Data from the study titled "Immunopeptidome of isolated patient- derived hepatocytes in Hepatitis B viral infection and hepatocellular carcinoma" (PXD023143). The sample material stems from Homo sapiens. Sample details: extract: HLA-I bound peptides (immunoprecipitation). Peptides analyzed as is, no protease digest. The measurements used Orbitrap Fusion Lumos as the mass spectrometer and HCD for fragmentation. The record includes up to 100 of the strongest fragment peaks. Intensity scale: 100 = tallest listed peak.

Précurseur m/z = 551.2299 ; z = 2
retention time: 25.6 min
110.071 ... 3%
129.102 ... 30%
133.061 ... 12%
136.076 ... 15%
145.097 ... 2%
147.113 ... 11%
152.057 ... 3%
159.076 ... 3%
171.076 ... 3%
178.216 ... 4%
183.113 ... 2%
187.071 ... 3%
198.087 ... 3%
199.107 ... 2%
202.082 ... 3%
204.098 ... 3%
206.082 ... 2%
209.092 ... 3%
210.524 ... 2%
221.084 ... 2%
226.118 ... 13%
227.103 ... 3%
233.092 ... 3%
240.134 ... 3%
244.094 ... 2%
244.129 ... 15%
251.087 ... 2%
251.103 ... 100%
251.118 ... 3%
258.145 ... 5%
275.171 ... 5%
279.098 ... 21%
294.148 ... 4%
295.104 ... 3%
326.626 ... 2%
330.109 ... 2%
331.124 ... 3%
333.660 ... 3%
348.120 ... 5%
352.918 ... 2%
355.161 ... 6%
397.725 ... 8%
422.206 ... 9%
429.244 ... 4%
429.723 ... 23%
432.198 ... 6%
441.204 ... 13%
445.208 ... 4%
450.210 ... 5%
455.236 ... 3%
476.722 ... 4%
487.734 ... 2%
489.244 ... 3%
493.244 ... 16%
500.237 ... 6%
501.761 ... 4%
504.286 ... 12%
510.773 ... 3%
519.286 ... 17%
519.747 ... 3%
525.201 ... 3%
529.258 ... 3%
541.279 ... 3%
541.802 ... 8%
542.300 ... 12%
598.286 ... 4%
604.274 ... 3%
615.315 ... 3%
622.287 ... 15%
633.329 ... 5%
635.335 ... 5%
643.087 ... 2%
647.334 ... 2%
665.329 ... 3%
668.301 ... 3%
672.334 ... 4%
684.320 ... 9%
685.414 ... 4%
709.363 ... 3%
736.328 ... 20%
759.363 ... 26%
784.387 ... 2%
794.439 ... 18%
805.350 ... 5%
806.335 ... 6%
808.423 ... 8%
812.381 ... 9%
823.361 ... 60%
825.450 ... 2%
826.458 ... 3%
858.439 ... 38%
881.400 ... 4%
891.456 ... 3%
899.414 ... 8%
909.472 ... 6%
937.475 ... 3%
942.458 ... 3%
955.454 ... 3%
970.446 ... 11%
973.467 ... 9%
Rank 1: DYSNEAM[Oxidation]QK (firm, 99%)
Mods: oxidation on M7
Molecular formula: C44H68N12O19S
Calculated monoisotopic mass: 1100.4444 Da
Bonds covered: 7 of 8
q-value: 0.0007
Protein match: Glycine N-acyltransferase (GLYAT, Q6IB77)
Position in protein: 266-274
Taxon: Homo sapiens
Precursor neutral mass: 1100.445 Da
Residues the ladder does not order: D1-Y2
Marked peaks:
129.102  y1-H2O
136.076  imm. Y
147.113  y1
251.103  a2
258.145  y2-NH3
275.171  y2
279.098  b2
331.124  int. SNE
348.120  b3-H2O
422.206  y3
429.244  y4-CH4SO
493.244  y4
604.274  y5-H2O
622.287  y5
672.334  y6-CH4SO
736.328  y6
759.363  y7-CH4SO
805.350  y7-H2O
806.335  y7-NH3
823.361  y7
Probably co-isolated: KDPQEPIM[Oxidation]K, charge 2, m/z 551.28; its peaks: b2 244.129, y2 294.148, y4 504.286, b5 598.286, y5 633.329, b7 808.423, y7 858.439, b8 955.454, y8 973.467